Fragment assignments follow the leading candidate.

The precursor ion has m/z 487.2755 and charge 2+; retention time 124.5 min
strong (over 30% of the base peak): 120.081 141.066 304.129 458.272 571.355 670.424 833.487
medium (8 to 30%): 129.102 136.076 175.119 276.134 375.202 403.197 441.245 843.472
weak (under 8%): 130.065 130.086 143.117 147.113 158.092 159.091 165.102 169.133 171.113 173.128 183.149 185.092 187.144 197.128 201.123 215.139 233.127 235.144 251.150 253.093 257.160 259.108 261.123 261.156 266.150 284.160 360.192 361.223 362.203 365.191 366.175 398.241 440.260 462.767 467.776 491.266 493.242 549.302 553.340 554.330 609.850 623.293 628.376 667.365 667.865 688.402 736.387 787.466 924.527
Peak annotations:
m/z 175.12: y1+ +R
m/z 361.22: y3+ +SV
m/z 458.27: y4+ +P
m/z 571.36: y5+ +L
m/z 670.42: y6+ +V
m/z 833.49: y7+ +Y
m/z 141.07: b1+ +(carb)-P
m/z 304.13: b2+ +Y
m/z 403.20: b3+ +V
m/z 158.09: y1-NH3+
m/z 257.16: y2-NH3+
m/z 440.26: y4-H2O+
m/z 441.25: y4-NH3+
m/z 553.34: y5-H2O+
m/z 554.33: y5-NH3+
m/z 276.13: a2+
m/z 375.20: a3+
m/z 185.09: int. PS
m/z 266.15: int. PSV-H2O
m/z 284.16: int. PSV
m/z 136.08: immonium Y
Possible sequences:
- (carb)-PYVLPSVR | 99%
PTMs: carbamylation on the N-terminus | Theoretical neutral mass: 972.5393 Da | Explained intensity: 73% | Bond coverage: 6 of 7 | Observed mass: 972.536 Da

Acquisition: Organism of origin: Homo sapiens. Conditions of this sample: run type: fraction series; strain: HEK293; material: cells; dose: 250 µg peptide; fraction: 06. Proteolysis was carried out with trypsin. The spectra were recorded with HCD fragmentation.